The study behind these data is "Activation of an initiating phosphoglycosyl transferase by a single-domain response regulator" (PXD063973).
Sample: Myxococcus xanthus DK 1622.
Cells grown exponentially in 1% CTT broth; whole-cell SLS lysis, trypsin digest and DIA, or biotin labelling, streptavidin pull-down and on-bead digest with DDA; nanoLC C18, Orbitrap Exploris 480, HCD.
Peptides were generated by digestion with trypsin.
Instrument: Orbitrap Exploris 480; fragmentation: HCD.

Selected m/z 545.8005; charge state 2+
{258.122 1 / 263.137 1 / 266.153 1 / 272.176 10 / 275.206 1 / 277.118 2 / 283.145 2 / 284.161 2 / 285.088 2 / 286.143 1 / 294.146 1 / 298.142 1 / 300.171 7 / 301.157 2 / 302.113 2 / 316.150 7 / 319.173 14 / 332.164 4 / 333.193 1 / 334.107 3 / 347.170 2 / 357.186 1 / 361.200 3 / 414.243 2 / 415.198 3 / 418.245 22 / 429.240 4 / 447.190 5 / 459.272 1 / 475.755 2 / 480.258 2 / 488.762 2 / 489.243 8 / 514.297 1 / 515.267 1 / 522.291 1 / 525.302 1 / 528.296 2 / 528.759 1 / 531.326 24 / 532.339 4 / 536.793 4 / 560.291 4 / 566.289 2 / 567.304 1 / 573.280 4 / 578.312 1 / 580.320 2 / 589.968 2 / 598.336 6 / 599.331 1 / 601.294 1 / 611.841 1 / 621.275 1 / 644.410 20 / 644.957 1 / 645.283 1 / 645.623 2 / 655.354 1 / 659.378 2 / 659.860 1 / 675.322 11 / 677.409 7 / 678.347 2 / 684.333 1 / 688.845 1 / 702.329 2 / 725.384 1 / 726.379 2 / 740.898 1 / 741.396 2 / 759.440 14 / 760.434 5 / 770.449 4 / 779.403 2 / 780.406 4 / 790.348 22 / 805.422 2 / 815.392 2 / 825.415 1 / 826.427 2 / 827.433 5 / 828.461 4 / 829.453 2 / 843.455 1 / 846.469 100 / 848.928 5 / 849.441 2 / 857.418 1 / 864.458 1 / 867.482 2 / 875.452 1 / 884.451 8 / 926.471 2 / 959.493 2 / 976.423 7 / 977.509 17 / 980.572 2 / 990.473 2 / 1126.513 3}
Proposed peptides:
1) LMSDLLVSGR - 0.99
Molecular formula: C46H83N13O15S
Matched intensity: 52%
Bond coverage: 7 of 9
Termini: one end was not made by the enzyme
Order not fixed by the main ion series: S8-R10
Annotation:
298.142 → SDL-H2O internal
316.150 → SDL internal
319.173 → y3
332.164 → b3
334.107 → MSD internal
418.245 → y4
447.190 → b4
480.258 → y9-H2O++
514.297 → y5-NH3
531.326 → y5
536.793 → prec-H2O++
644.410 → y6
655.354 → b6-H2O
759.440 → y7
828.461 → y8-H2O
846.469 → y8
959.493 → y9-H2O
977.509 → y9